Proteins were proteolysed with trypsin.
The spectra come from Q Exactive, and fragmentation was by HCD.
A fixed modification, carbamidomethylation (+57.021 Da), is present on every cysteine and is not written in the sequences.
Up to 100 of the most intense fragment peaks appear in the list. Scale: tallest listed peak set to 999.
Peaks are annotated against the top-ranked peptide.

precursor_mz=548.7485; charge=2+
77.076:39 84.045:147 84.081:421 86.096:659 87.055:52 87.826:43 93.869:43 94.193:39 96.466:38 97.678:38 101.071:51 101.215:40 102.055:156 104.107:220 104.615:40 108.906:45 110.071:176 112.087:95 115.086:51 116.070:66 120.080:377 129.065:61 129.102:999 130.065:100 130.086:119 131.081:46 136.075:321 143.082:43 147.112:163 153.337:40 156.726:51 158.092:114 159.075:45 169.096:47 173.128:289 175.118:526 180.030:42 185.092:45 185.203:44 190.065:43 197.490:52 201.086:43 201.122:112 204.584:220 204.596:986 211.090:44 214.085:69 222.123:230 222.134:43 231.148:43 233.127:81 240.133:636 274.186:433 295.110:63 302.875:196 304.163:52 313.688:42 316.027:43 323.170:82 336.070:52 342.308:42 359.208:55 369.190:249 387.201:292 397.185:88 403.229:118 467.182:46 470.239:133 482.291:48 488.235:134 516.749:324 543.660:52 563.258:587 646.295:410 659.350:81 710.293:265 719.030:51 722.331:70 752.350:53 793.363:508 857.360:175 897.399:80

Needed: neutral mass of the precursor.
Neutral mass = 2 × (m/z − 1.00728) = 1095.482 Da.

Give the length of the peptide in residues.
Residue count: 8.

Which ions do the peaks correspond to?
240.133 (b2) | 563.258 (y4) | 175.118 (y1) | 793.363 (y6-CH4SO) | 274.186 (y2) | 84.081 (imm(K-NH3)) | 646.295 (y5-CH4SO) | 120.080 (imm(F)) | 516.749 (parent-CH4SO++) | 387.201 (b3) | 710.293 (y5) | 369.190 (b3-H2O) | 222.123 (b2-H2O) | 857.360 (y6) | 102.055 (imm(E)) | 84.045 (a1) | 470.239 (b4-CH4SO) | 403.229 (y3) | 158.092 (y1-NH3) | 112.087 (imm(R-NH3)) | 359.208 (a3) | 101.071 (imm(Q))

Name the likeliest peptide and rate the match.
[Gln->pyro-Glu]-QKFM[Oxidation]CEVR - confident, 99%

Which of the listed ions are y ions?
y1, y2, y3, y4, y5 and y6.

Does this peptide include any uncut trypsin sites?
After K2; 1 in total.

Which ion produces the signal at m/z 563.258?
m/z 563.258 is due to y4, that is, the last 4 residues (CEVR), charge 1+.